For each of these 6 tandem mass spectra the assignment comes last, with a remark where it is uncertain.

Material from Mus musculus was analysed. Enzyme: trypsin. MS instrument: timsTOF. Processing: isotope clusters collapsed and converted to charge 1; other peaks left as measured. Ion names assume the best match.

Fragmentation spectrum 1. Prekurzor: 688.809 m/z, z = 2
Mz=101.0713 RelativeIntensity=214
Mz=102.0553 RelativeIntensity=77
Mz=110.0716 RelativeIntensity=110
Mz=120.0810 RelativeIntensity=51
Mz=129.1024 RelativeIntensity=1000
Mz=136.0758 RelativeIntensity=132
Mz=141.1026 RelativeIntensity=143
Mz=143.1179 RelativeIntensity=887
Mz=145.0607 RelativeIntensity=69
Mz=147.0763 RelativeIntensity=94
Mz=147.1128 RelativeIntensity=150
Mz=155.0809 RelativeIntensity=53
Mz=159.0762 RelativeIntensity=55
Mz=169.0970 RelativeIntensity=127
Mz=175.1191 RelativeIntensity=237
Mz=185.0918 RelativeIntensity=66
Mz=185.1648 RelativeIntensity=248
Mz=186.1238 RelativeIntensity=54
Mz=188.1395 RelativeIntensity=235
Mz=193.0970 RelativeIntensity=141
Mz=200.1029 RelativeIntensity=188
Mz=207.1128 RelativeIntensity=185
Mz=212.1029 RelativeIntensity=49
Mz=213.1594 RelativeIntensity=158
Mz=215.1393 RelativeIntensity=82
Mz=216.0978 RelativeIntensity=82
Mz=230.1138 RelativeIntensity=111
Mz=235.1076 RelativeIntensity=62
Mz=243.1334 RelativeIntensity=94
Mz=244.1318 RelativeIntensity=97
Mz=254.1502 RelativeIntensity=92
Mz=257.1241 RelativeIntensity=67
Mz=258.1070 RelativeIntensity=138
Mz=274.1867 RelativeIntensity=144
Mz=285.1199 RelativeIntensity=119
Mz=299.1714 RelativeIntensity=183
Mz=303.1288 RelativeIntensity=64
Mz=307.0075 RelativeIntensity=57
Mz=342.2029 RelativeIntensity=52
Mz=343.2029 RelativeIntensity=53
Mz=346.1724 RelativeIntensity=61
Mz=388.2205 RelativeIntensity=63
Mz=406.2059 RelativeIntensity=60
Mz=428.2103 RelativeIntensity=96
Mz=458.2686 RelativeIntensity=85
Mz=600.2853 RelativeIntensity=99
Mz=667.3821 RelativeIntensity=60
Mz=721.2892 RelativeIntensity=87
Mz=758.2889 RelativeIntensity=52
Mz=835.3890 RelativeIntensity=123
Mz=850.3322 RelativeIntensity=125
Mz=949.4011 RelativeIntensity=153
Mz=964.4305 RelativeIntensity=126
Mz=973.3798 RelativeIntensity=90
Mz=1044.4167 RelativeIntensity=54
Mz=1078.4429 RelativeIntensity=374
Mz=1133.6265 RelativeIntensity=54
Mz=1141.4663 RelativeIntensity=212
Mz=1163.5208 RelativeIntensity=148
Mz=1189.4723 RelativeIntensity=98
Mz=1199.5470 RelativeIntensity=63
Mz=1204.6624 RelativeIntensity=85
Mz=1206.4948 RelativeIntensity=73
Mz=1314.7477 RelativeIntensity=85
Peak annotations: {"175.1191": "y1", "721.2892": "y5", "850.3322": "y6", "949.4011": "y7", "1078.4429": "y8", "1206.4948": "y9", "299.1714": "b2", "428.2103": "b3", "1189.4723": "y9-NH3", "143.1179": "a1", "101.0713": "imm(Q)", "102.0553": "imm(E)"}
Candidates, best first:
#1 [Carbamidomethyl]-LQEVEC[Carbamidomethyl]EEQR | fairly confident
Elemental formula: C54H89N17O23S
Bond coverage: 6 of 9
Protein's organism: Mus musculus

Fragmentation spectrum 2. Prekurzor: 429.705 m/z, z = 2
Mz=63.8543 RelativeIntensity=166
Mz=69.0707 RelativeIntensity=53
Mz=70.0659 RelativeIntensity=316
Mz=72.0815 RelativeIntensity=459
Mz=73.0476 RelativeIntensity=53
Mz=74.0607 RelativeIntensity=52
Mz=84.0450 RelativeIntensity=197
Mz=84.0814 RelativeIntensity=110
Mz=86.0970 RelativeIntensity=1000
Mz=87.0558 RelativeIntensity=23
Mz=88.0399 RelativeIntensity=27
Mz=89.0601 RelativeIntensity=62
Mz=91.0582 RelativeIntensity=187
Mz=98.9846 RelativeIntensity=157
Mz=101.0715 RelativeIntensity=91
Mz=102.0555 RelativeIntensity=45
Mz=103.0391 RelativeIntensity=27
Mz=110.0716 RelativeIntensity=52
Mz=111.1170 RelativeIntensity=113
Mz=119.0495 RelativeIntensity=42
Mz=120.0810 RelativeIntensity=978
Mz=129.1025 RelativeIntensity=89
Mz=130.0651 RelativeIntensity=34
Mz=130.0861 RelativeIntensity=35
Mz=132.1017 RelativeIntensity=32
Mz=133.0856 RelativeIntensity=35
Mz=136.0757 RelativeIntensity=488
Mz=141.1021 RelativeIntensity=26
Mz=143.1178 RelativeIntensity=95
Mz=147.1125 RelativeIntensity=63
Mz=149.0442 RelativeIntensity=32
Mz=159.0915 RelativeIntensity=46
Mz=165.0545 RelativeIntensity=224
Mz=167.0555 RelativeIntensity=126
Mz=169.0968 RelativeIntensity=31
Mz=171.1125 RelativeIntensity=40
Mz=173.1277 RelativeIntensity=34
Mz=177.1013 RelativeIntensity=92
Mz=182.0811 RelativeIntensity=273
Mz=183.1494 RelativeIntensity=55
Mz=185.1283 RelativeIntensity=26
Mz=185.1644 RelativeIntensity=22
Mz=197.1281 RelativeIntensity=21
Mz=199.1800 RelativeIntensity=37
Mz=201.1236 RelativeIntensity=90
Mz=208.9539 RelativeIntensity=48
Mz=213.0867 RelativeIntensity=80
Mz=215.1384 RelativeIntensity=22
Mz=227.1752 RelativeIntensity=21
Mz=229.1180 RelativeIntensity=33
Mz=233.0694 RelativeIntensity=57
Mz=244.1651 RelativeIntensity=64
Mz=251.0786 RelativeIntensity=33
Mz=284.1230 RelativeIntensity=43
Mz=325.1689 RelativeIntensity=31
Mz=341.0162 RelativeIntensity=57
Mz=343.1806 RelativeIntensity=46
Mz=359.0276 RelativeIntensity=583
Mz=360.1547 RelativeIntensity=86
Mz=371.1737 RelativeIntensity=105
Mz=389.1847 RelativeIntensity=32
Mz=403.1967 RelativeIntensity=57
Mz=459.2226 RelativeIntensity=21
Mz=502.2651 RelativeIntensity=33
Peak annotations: -
Candidates, best first: no peptide assigned

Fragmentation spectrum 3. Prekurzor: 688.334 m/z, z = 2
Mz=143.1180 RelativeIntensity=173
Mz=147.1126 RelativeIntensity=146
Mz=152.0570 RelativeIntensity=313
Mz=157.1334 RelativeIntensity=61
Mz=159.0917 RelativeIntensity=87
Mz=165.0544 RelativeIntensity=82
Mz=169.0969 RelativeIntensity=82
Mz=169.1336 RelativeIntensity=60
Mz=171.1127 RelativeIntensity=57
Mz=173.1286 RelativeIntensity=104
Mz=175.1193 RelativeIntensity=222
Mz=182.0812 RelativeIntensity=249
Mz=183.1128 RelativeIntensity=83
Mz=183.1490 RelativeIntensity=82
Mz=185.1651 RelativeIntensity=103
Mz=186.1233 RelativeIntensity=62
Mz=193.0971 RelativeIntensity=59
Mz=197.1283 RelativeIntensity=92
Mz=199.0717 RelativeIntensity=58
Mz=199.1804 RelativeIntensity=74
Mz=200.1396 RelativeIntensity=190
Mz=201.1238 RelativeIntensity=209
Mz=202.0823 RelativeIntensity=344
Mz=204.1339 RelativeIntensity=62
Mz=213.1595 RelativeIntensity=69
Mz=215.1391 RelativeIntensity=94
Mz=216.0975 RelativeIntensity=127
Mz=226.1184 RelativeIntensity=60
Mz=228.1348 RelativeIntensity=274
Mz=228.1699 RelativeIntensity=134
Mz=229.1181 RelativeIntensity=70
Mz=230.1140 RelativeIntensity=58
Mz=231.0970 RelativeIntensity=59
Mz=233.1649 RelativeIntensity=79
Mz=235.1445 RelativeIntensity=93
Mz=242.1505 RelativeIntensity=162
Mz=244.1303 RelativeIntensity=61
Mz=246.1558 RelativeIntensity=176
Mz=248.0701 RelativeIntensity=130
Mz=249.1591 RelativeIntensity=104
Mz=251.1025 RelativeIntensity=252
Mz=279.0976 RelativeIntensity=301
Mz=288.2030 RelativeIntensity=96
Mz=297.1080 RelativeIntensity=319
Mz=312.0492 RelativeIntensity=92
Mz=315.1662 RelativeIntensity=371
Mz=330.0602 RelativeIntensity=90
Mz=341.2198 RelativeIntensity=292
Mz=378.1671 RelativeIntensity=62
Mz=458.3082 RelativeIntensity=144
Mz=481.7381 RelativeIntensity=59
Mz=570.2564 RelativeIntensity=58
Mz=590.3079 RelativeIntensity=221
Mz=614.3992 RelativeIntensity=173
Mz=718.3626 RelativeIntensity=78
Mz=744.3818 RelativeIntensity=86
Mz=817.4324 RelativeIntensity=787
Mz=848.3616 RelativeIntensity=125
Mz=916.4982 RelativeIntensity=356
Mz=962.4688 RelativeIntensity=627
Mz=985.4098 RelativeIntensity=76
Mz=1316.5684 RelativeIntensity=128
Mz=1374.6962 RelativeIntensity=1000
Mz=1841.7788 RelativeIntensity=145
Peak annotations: {"182.0812": "y1", "297.1080": "y2", "197.1283": "b2", "590.3079": "b6", "817.4324": "b8", "916.4982": "b9", "279.0976": "y2-H2O", "169.1336": "a2", "242.1505": "int AAV", "378.1671": "int VYD"}
Candidates, best first:
#1 VPHNAAVQVYDY | confident
Elemental formula: C63H90N16O19
Bond coverage: 6 of 11
Protein's organism: Mus musculus

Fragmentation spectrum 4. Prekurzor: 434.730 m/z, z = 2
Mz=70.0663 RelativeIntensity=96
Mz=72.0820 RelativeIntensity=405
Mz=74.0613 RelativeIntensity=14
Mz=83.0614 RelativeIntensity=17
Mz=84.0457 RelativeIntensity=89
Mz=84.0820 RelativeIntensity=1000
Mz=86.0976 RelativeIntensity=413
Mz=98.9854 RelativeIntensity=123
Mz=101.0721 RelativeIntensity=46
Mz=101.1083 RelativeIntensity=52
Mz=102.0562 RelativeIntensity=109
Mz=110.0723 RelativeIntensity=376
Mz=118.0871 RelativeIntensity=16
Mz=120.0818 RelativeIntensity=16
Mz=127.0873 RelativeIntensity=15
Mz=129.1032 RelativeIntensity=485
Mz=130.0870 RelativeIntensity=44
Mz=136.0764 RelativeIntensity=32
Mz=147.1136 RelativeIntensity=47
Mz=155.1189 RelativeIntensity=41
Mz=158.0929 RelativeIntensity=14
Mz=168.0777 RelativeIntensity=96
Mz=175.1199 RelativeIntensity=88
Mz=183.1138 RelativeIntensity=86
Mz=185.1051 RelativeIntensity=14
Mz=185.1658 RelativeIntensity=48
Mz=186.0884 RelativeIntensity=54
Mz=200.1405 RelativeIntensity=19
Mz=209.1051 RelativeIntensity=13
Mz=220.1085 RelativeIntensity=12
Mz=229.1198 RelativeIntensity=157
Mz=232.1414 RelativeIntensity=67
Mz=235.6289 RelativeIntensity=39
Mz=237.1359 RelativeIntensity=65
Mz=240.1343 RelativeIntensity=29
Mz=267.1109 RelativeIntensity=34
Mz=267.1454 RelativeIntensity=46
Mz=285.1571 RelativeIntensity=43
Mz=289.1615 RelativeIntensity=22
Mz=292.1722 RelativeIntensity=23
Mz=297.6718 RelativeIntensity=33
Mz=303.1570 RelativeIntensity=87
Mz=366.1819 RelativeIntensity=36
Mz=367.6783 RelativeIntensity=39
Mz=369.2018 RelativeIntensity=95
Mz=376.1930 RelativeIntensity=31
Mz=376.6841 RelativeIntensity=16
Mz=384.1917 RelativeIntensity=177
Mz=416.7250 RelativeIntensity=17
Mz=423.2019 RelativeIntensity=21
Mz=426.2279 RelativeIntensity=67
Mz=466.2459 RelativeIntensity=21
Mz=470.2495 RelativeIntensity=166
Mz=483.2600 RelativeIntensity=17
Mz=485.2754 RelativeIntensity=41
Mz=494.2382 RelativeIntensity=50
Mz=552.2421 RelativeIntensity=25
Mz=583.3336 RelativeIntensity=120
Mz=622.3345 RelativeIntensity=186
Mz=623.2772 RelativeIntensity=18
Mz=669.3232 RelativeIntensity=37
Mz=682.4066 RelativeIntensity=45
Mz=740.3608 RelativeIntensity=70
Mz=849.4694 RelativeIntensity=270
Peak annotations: {"118.0871": "y1", "384.1917": "y3", "483.2600": "y4", "669.3232": "y6", "740.3608": "y7", "200.1405": "b2", "485.2754": "b5", "622.3345": "b6", "376.1930": "b7^2", "229.1198": "y2-H2O", "366.1819": "y3-H2O", "183.1138": "b2-NH3", "303.1570": "b6-NH3^2", "367.6783": "b7-NH3^2", "101.1083": "a1", "423.2019": "int ADVH", "72.0820": "imm(V)", "84.0457": "imm(E-H2O)", "84.0820": "imm(K-NH3)", "102.0562": "imm(E)", "110.0723": "imm(H)"}
Candidates, best first:
#1 KAADVHEV | confident
Elemental formula: C37H61N11O13
Bond coverage: 6 of 7
Protein's organism: Mus musculus

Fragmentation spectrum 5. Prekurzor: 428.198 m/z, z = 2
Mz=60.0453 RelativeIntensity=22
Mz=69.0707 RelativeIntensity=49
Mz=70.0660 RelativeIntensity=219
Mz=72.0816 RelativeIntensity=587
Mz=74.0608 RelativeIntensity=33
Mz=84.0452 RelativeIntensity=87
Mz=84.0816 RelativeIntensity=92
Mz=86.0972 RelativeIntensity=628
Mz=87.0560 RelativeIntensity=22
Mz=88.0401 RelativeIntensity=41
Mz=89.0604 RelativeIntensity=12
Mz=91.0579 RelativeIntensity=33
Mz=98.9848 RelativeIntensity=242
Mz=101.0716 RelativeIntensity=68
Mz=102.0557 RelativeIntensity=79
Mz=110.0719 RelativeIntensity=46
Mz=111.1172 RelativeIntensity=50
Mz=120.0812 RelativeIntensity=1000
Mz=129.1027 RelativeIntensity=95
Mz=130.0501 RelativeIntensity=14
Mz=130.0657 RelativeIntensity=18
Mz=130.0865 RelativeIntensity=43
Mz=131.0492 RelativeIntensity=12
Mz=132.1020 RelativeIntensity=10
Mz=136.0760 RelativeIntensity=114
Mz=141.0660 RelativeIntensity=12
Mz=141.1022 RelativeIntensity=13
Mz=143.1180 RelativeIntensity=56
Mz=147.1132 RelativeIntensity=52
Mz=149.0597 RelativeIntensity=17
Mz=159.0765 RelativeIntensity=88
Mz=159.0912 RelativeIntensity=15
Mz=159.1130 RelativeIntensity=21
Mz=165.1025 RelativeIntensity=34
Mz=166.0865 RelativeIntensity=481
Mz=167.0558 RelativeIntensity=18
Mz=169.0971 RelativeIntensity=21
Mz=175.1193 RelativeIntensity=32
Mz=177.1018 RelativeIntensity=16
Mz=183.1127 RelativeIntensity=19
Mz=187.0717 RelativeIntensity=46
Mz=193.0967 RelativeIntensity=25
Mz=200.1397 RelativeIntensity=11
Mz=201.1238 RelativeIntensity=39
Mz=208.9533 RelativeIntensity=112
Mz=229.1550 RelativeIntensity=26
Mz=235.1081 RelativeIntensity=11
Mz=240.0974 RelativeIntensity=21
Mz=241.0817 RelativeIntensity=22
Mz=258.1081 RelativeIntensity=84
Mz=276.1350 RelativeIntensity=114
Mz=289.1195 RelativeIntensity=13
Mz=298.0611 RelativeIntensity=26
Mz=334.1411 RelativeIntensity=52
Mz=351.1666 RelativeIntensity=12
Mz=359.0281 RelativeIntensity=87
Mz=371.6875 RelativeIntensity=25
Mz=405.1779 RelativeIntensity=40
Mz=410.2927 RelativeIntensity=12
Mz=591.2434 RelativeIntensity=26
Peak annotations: -
Candidates, best first: unknown

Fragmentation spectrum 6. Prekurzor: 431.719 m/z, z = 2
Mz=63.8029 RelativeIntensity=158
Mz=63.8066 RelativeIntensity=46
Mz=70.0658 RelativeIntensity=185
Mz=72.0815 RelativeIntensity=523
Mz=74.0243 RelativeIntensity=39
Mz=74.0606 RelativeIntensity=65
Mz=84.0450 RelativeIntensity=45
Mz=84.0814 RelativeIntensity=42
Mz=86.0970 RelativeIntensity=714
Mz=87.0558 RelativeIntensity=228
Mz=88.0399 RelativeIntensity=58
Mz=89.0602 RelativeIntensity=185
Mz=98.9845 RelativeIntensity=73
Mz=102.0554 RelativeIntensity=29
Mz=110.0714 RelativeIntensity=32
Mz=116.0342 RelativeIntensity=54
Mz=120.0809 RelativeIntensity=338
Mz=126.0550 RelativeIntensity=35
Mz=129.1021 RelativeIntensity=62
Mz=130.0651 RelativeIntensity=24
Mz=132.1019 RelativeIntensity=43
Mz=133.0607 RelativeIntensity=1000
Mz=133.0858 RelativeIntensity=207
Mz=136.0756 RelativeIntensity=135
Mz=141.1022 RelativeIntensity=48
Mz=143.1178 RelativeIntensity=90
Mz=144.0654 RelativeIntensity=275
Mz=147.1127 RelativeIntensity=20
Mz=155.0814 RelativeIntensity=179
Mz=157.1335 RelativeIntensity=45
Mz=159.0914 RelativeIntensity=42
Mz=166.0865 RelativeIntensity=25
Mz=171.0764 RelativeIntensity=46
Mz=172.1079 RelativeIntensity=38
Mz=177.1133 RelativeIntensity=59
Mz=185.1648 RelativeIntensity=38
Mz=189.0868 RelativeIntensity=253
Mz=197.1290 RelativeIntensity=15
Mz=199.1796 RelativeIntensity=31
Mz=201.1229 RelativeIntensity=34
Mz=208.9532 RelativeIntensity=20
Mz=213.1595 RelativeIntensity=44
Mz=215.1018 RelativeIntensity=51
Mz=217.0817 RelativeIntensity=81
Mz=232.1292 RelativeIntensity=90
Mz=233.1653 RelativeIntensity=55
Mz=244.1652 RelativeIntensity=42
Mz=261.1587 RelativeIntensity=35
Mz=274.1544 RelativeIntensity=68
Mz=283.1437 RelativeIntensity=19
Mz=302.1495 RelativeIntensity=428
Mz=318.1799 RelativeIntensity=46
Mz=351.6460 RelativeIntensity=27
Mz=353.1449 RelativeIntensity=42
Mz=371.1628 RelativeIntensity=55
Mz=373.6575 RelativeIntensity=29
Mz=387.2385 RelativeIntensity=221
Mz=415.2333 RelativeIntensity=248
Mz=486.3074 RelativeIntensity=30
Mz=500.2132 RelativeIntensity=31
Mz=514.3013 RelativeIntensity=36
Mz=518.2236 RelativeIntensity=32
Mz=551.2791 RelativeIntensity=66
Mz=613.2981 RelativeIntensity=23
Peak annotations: {"133.0607": "y1", "232.1292": "y2", "217.0817": "b2", "518.2236": "b5", "116.0342": "y1-NH3", "215.1018": "y2-NH3", "353.1449": "b4-H2O", "500.2132": "b5-H2O", "613.2981": "b6-H2O", "88.0399": "a1", "189.0868": "a2", "155.0814": "int PG", "185.1648": "int IV-CO", "213.1595": "int IV", "233.1653": "int FI-CO", "261.1587": "int FI", "302.1495": "int PGF", "318.1799": "int GFI", "415.2333": "int PGFI", "514.3013": "int PGFIV", "70.0658": "imm(P)", "72.0815": "imm(V)", "74.0606": "imm(T)", "86.0970": "imm(L/I)", "87.0558": "imm(N)", "120.0809": "imm(F)"}
Candidates, best first:
#1 DTPGFIVN | fairly confident
Elemental formula: C39H59N9O13
Bond coverage: 4 of 7
Protein's organism: Mus musculus